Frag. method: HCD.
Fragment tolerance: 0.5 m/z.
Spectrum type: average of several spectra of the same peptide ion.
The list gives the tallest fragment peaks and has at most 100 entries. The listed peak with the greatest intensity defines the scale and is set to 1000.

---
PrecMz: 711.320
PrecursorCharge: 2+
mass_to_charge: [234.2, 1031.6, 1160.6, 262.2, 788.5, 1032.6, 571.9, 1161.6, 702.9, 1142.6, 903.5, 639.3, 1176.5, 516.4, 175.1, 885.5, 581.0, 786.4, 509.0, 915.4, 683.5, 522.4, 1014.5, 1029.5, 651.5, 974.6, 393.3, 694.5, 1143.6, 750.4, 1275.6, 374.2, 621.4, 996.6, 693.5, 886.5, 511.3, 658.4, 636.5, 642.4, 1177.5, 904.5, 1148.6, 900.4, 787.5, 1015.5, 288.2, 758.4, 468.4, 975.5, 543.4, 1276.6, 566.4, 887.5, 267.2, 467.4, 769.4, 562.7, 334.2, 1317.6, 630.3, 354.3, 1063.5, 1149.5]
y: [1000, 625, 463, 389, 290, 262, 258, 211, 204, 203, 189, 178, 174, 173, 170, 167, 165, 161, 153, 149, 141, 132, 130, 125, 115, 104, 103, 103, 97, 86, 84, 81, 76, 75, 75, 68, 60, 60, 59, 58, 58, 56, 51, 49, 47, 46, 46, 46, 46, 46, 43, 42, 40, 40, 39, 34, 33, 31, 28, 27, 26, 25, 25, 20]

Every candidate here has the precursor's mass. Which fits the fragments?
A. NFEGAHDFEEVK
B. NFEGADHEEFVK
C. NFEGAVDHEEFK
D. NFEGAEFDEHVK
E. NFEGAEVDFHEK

B = NFEGADHEEFVK. b and y ions matched to peaks: 10 for A, 15 for B, 8 for C, 9 for D and 8 for E.

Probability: 0.99
Peak labels:
a2: 234.2
b2: 262.2
b3-NH3: 374.2
y3: 393.3
y9^2: 516.4
y4: 522.4
y10-H2O^2: 571.9
y10^2: 581.0
y5: 651.5
y6: 788.5
y7-H2O: 885.5
b8: 900.4
y7: 903.5
y7 isotope: 904.5
y8: 974.6
y8 isotope: 975.5
y9-NH3: 1014.5
y9-NH3 isotope: 1015.5
b9: 1029.5
y9: 1031.6
y9 isotope: 1032.6
y10-H2O: 1142.6
a10: 1148.6
y10: 1160.6
y10 isotope: 1161.6
b10: 1176.5
b10 isotope: 1177.5
b11: 1275.6
b11 isotope: 1276.6